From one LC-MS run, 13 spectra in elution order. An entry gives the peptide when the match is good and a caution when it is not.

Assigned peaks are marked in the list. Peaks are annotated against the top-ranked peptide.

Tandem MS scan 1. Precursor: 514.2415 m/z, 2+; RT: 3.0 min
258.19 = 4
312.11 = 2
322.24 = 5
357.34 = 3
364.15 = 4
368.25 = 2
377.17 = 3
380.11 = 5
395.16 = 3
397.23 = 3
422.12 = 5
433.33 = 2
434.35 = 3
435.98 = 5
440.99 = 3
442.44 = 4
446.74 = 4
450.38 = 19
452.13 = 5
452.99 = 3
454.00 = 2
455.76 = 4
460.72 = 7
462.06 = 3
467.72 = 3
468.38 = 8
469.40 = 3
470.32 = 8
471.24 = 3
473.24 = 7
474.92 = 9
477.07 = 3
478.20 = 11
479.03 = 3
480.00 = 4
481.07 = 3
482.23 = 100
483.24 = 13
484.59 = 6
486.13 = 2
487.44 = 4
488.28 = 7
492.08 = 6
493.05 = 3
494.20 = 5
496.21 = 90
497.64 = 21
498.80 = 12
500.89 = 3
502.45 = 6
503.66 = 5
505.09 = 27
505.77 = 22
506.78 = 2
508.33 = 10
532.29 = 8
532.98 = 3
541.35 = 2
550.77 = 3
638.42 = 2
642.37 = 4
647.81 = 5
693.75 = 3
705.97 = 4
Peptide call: not identified

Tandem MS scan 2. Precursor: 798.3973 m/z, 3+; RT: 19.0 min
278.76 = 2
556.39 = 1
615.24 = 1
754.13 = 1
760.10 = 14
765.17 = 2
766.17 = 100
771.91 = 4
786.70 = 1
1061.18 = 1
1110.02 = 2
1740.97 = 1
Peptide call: no peptide assigned

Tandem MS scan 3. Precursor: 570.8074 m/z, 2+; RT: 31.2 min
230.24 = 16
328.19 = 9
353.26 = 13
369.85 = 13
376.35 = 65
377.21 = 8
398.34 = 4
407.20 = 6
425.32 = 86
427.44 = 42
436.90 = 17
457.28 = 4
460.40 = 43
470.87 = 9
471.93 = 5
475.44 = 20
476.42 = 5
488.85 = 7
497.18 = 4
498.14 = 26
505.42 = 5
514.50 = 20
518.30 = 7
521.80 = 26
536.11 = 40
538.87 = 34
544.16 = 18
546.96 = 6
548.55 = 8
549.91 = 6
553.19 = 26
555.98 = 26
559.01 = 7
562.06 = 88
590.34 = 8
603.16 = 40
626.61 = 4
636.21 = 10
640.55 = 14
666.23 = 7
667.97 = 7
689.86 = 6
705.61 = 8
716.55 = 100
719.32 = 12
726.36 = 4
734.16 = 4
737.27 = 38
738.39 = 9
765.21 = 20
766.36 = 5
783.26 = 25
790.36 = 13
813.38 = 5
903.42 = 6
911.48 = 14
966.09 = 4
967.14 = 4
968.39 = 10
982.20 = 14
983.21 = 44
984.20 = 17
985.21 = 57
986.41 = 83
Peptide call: no reliable match

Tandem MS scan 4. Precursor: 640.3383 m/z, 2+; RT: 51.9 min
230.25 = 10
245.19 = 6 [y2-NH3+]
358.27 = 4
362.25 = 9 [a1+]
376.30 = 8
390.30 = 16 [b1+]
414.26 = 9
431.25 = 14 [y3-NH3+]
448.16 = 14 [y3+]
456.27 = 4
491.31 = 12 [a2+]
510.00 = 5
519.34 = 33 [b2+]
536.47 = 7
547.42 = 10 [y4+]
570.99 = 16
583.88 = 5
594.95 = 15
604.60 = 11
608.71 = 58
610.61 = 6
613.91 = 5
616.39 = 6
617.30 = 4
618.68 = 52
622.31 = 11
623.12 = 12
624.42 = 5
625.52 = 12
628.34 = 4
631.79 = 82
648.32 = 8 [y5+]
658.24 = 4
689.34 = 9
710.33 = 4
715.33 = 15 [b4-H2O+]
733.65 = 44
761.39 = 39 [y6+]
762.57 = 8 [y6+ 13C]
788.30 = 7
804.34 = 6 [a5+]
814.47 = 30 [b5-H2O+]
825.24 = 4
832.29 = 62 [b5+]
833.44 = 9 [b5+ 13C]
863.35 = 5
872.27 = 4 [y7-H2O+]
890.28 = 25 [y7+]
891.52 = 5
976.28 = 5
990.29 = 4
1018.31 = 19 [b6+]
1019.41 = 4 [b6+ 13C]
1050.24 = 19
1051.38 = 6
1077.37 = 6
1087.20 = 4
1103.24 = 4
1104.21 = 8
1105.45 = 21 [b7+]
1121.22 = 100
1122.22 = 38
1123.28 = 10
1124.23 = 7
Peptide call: (+229.16)-C(+57.02)ELTVWSR (0.99)
Molecular formula: C53[13C]4H91N14[15N]O16S
Protein's organism: Homo sapiens

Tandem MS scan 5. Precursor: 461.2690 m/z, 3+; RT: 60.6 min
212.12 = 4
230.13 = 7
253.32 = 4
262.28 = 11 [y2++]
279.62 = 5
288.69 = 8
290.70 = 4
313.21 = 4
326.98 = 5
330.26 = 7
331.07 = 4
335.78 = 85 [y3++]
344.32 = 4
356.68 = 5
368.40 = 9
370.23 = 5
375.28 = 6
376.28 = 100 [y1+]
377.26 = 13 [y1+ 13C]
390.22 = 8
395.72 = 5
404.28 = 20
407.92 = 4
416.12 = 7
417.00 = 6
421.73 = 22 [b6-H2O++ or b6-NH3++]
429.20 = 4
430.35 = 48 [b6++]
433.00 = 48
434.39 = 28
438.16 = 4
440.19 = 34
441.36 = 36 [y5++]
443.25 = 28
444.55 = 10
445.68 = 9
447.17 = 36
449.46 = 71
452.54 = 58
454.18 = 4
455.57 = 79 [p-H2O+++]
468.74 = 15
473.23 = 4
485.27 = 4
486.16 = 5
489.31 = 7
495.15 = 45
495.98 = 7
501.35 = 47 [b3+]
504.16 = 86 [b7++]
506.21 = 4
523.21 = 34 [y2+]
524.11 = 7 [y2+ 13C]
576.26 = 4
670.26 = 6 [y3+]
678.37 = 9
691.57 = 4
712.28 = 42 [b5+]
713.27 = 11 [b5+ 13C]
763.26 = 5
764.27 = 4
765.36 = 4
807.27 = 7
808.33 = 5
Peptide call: (+229.16)-GITPNFM(+15.99)K(+229.16) (0.95)
Molecular formula: C57[13C]8H106N12[15N]2O16S
Protein's organism: Homo sapiens

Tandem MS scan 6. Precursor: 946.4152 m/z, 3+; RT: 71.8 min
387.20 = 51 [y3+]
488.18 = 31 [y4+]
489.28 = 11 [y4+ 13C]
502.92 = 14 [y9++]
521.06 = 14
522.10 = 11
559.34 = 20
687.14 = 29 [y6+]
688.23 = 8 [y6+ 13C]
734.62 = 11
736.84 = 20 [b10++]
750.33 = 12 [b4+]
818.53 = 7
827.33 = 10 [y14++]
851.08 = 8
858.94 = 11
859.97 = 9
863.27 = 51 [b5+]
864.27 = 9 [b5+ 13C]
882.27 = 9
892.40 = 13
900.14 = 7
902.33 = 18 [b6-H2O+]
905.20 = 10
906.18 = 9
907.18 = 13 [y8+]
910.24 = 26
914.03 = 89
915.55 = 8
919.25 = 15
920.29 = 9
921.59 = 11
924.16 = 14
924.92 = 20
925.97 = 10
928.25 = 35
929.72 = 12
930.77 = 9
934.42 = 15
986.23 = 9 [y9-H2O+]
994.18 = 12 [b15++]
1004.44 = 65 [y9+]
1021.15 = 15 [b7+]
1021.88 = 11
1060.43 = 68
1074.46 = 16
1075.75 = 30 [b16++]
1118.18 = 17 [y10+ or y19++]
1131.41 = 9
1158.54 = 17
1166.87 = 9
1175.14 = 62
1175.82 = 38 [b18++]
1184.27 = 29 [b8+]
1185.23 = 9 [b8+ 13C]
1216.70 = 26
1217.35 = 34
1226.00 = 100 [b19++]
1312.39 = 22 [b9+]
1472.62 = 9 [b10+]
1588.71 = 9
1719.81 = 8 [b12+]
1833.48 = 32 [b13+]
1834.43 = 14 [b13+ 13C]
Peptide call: (+229.16)-C(+57.02)VNM(+15.99)IGTYQC(+57.02)SC(+57.02)NPGYQATPDR (0.99)
Molecular formula: C113[13C]4H182N33[15N]O40S4
Protein's organism: Homo sapiens

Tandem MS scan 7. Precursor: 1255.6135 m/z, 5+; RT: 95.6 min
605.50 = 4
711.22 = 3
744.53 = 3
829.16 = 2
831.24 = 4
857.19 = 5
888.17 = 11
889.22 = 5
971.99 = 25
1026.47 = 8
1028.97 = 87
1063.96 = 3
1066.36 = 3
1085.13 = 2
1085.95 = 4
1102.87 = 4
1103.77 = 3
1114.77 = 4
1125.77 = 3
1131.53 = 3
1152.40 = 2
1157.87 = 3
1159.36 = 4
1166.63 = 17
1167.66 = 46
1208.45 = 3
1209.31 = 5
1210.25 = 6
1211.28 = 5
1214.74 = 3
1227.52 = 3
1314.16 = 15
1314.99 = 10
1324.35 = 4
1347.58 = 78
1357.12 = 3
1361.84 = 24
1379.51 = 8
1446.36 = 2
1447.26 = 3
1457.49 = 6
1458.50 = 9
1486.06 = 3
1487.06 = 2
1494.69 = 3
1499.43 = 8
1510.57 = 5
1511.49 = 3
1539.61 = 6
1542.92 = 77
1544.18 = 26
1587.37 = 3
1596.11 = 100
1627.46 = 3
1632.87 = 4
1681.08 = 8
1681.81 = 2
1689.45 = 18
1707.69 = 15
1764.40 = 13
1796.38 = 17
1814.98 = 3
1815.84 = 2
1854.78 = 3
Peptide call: no reliable match

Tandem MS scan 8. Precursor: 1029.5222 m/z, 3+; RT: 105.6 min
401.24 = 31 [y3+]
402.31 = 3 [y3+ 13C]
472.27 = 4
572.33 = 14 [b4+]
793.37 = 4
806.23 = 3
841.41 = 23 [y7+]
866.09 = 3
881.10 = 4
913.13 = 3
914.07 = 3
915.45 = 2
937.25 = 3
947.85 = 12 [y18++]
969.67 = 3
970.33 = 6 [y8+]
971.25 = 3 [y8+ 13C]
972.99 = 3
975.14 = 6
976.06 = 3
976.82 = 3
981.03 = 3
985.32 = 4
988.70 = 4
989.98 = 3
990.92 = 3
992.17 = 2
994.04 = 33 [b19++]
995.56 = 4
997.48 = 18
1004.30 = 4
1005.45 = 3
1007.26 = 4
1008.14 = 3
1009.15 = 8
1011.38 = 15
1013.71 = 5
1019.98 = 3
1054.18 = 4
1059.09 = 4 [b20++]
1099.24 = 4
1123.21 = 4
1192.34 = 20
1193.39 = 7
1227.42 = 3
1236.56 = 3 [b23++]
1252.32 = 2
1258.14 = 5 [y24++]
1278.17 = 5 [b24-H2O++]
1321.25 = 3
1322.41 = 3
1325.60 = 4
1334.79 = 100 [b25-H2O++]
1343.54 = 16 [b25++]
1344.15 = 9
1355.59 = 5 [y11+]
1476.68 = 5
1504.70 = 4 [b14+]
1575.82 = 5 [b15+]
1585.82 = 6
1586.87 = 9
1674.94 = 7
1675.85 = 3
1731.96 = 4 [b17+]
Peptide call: (+229.16)-SSPAPPDLPTPGSAAGVQQEEPETIPER (0.90)
Molecular formula: C130[13C]4H213N34[15N]O48
Protein's organism: Homo sapiens

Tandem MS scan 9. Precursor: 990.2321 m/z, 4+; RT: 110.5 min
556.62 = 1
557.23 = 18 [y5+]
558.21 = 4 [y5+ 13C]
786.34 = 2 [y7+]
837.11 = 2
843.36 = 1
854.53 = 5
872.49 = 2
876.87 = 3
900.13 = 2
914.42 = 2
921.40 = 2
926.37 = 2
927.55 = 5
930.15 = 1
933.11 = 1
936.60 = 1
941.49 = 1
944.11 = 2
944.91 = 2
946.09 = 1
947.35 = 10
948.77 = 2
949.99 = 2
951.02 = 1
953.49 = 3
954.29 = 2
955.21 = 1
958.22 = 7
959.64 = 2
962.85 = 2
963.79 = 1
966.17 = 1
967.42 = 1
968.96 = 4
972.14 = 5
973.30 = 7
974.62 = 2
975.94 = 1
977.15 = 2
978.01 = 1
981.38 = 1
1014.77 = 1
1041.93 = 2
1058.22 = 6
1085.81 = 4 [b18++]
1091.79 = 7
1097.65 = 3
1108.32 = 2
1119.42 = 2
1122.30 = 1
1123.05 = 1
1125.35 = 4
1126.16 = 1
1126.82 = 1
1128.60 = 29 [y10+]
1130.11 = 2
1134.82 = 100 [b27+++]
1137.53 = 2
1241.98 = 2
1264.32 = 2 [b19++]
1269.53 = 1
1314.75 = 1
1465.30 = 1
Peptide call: (+229.16)-QLHLEGASLELSDDDTESK(+229.16)TSDVNETQPPQSE (0.90)
Molecular formula: C159[13C]8H267N41[15N]2O67
Protein's organism: Homo sapiens

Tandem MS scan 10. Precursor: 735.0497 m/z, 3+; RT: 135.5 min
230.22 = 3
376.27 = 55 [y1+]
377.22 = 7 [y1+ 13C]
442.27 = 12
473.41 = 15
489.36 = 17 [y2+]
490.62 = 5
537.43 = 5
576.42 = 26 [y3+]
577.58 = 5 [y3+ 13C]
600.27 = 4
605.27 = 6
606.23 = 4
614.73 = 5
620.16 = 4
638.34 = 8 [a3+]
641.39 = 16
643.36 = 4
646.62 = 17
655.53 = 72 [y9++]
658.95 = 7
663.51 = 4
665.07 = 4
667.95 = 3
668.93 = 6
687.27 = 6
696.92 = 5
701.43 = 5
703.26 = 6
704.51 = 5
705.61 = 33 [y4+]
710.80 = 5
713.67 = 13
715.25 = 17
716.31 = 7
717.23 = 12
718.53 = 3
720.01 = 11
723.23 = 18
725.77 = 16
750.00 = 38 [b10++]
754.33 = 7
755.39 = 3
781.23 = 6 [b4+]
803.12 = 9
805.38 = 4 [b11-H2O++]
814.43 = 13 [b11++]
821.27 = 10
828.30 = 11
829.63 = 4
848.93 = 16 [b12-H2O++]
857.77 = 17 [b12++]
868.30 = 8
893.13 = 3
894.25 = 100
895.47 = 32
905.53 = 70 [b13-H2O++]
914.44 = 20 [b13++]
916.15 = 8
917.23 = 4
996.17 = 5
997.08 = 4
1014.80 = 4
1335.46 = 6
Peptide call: (+229.16)-YWSDIPTDQYESLK(+229.16) (0.99)
Molecular formula: C96[13C]8H153N19[15N]2O31
Protein's organism: Homo sapiens

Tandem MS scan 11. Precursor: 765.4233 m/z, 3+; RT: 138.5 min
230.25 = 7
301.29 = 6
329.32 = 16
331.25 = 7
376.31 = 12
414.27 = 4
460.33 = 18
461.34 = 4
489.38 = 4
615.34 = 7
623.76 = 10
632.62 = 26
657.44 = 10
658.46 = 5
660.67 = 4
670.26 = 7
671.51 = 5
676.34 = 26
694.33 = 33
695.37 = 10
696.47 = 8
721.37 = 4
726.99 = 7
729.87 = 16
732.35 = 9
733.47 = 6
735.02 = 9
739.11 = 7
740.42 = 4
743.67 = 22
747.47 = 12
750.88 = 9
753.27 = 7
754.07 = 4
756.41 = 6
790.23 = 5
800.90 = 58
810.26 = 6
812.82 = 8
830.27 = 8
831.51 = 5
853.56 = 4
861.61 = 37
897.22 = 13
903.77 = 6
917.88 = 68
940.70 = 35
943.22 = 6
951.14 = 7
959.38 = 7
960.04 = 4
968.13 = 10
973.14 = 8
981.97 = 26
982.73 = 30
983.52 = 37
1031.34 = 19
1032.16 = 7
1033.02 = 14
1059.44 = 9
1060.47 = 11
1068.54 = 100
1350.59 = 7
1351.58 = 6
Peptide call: unknown

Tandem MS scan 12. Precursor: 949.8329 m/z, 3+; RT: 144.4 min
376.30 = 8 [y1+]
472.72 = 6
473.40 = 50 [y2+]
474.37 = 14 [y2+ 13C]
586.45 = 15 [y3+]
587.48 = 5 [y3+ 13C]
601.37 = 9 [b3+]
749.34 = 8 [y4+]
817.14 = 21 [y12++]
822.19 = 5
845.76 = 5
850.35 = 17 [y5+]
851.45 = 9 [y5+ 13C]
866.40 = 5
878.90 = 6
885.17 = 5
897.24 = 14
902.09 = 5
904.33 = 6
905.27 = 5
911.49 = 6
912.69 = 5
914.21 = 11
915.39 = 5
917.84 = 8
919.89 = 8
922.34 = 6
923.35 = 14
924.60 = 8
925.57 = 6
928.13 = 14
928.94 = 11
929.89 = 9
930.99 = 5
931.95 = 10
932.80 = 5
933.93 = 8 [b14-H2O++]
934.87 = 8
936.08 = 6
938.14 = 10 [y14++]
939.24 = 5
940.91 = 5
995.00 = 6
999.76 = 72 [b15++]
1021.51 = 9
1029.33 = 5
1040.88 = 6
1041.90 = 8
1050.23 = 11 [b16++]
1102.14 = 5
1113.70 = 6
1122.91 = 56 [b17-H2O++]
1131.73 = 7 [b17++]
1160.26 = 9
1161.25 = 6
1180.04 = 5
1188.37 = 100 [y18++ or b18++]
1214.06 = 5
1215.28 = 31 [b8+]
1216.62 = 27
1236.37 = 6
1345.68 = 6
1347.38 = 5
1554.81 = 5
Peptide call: (+229.16)-DQQPQM(+15.99)ELPLQGC(+57.02)NITYIPK(+229.16) (0.90)
Molecular formula: C119[13C]8H205N29[15N]2O38S2
Protein's organism: Homo sapiens

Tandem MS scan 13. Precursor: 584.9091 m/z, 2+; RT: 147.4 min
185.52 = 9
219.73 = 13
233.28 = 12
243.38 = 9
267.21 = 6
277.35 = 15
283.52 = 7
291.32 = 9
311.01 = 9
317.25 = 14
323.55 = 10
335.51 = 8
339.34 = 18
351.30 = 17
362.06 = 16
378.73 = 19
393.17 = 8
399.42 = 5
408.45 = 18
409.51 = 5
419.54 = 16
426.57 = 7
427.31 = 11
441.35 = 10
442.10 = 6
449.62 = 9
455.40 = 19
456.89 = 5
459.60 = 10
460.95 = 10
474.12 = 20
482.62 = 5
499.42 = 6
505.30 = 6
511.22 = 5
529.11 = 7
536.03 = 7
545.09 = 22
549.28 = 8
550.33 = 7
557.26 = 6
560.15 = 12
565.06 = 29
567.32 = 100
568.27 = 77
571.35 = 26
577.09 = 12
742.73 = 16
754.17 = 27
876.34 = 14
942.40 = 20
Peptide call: unidentified

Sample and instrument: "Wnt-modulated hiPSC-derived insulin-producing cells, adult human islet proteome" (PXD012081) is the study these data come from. The sample was taken from Homo sapiens. The study tests whether modulating Wnt signalling (WNT3A, WNT4, WNT5A, WNT5B, WNT5A plus WNT5B, or the tankyrase inhibitor G007-LK) helps hiPSC-derived stage 7 insulin-producing cells mature toward adult human islets. Cells from three hiPSC lines at stages S6, S7 day 7, S7 day 14 and Wnt-modulated S7 cells, together with pooled adult human islets, were compared by TMT 11-plex global proteomics. Each LC-MS run is one basic-pH fraction of a multiplexed pool, so each run holds all conditions. Cells and islets lysed, FASP digestion, TMT 11-plex labelling, offline basic pH reversed-phase fractionation into 12 fractions; nanoLC (Accucore C18, 2.5 h gradient) on Orbitrap Fusion with multi-notch SPS-MS3 quantification. The sample: run type: fraction series; material: hiPSC-derived pancreatic endocrine cells and adult pancreatic islets (mixed in TMT pool); extract: basic pH reversed-phase peptide fraction. Peptides were generated by digestion with trypsin. The instrument in this experiment was Orbitrap Fusion; ions were fragmented by CID. Expect fragment mass errors of up to 0.5 m/z.